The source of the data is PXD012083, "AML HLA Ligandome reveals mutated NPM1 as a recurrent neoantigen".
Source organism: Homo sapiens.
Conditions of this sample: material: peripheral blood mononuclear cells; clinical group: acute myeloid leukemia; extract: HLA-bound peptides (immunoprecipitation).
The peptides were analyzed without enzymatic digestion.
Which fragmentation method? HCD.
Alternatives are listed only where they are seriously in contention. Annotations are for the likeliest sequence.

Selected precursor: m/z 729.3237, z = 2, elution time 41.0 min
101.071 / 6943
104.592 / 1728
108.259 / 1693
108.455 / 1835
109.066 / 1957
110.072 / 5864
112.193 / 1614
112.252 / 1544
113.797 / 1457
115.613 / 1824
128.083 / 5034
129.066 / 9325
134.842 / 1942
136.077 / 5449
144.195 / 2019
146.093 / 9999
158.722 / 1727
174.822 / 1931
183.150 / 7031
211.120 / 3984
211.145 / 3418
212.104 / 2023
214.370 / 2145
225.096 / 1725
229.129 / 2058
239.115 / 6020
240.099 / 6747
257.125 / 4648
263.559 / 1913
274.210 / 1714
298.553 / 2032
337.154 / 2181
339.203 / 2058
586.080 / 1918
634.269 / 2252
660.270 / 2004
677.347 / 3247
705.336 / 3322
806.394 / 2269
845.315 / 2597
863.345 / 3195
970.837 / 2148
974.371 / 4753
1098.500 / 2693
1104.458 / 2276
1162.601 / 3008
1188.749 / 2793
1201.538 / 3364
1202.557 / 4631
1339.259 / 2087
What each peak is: 101.07 is a1 | 240.10 is b2-NH3 | 239.12 is b2-H2O | 110.07 is imm(H) | 136.08 is imm(Y) | 974.37 is y10-NH3 | 257.13 is b2 | 1202.56 is b12-NH3 | 1201.54 is y12 | 863.35 is y9 | 845.32 is y9-H2O | 1104.46 is y11 | 806.39 is b8-H2O | 634.27 is y6 | 337.15 is b3-NH3 | 229.13 is a2
Leading candidate: QQPLQGGDHSGNYG
Estimated confidence: 90%
Alternatives: nothing close
Share of listed intensity explained: 40% | Bond coverage: 4 of 13 | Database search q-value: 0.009 | Protein: Heterogeneous nuclear ribonucleoprotein Q (SYNCRIP, O60506) | Position in protein: 592-605 | Organism: Homo sapiens